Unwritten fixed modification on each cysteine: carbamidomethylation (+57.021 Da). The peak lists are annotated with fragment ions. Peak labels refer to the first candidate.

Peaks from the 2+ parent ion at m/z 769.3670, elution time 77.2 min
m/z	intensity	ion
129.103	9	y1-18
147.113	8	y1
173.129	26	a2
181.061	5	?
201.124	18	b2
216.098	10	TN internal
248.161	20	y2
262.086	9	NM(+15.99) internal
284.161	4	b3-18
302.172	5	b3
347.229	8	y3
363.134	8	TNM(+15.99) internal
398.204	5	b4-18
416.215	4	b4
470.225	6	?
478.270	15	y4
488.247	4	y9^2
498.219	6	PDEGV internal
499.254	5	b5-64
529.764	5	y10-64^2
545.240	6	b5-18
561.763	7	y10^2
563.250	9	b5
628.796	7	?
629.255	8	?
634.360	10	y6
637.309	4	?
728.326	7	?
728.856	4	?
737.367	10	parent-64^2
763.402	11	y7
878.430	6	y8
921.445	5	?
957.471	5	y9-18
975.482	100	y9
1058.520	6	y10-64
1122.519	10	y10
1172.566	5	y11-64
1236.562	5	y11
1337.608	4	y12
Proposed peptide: SLTNM(+15.99)PDEGVMVTK - 99%
Mods: oxidation on M5
Formula: C63H108N16O24S2
Matched intensity: 89%
Organism: Homo sapiens

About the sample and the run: Source organism: Homo sapiens. Recorded for this sample: material: stimulated saliva; extract: LysC and trypsin digest; method: nano-LC C18 reversed phase, Q Exactive HF, top12 DDA HCD. Ion dissociation was performed by HCD.